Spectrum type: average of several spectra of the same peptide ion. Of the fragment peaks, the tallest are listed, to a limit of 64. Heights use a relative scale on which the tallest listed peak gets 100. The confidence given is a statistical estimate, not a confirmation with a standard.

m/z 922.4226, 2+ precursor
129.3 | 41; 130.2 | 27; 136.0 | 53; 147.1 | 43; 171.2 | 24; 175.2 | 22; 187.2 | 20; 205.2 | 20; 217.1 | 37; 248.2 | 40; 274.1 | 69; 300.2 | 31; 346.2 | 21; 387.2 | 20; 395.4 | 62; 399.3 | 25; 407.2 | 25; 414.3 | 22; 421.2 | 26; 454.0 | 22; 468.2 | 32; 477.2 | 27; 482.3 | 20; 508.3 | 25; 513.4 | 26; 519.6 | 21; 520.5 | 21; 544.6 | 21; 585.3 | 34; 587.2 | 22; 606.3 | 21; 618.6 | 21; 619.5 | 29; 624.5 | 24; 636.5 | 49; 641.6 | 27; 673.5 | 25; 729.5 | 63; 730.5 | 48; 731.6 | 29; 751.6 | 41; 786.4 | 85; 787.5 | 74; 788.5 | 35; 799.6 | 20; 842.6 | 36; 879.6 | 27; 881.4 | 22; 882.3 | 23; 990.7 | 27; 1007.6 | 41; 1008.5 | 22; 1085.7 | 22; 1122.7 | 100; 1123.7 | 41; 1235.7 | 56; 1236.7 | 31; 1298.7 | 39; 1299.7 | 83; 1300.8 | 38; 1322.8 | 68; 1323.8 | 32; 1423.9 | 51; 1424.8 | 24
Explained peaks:
y1+: 147.1
y2+: 248.2
y3+: 395.4
y4+: 508.3
y5+: 636.5
y6+: 751.6
y7+: 879.6
y8+: 1007.6
y9+: 1122.7
y10+: 1235.7
y10++: 618.6
y11+: 1322.8
y12+: 1423.9
b2+: 217.1
b3+: 274.1
b4+: 421.2
y1-H2O+: 129.3
y5-NH3+: 619.5
y8-NH3+: 990.7
y8+ 13C: 1008.5
y9+ 13C: 1123.7
y10+ 13C: 1236.7
y11+ 13C: 1323.8
y12+ 13C: 1424.8
Sequence: SEGM[+15.9949]TSLDQQDQLFTK
Conf.: 99%
Alternatives: none close
Mods: oxidation on M4; Chemical formula: C76H122N20O31S; Intensity explained: 44%; Order not fixed by the main ion series: S1-E2

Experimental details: Sample species: Zea mays. Fragment ions were generated by HCD. MS2 resolution: low (0.5 m/z tolerance).